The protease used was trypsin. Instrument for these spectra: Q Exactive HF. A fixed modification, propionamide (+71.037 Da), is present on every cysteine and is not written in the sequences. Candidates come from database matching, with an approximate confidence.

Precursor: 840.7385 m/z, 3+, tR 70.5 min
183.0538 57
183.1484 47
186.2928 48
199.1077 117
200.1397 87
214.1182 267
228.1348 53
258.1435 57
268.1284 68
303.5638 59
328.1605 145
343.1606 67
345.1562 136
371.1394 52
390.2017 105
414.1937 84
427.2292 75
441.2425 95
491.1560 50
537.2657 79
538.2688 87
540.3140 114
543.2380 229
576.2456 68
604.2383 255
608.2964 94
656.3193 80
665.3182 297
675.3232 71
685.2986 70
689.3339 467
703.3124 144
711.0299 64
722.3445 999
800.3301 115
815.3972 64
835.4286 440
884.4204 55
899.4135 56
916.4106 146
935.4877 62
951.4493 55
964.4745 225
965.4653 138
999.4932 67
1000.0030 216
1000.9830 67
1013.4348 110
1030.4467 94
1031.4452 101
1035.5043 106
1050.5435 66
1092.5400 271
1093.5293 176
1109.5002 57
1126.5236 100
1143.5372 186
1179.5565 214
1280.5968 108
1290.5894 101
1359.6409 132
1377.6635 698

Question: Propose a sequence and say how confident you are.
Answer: GSDCGIVNVNIPTSGAEIGGAFGGEK, confident, 99%

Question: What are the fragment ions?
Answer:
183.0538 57 ?
183.1484 47 ?
186.2928 48 ?
199.1077 117 int PT
200.1397 87 int NI-28
214.1182 267 int VN
228.1348 53 int NI
258.1435 57 y2-18
268.1284 68 ?
303.5638 59 ?
328.1605 145 int NVN
343.1606 67 int PTSG
345.1562 136 int CGI
371.1394 52 ?
390.2017 105 y4
414.1937 84 int PTSGA
427.2292 75 int VNVN
441.2425 95 int NVNI
491.1560 50 b5
537.2657 79 y5
538.2688 87 ?
540.3140 114 ?
543.2380 229 int PTSGAE
576.2456 68 a6
604.2383 255 b6
608.2964 94 y6
656.3193 80 ?
665.3182 297 y7
675.3232 71 ?
685.2986 70 b7-18
689.3339 467 y15^2+
703.3124 144 b7
711.0299 64 ?
722.3445 999 y8
800.3301 115 b8-17
815.3972 64 ?
835.4286 440 y9
884.4204 55 ?
899.4135 56 ?
916.4106 146 b9
935.4877 62 ?
951.4493 55 ?
964.4745 225 y10
965.4653 138 ?
999.4932 67 ?
1000.0030 216 ?
1000.9830 67 ?
1013.4348 110 b10-17
1030.4467 94 b10
1031.4452 101 b10 isotope
1035.5043 106 y11
1050.5435 66 ?
1092.5400 271 y12
1093.5293 176 ?
1109.5002 57 ?
1126.5236 100 b11-17
1143.5372 186 b11
1179.5565 214 y13
1280.5968 108 y14
1290.5894 101 ?
1359.6409 132 y15-18
1377.6635 698 y15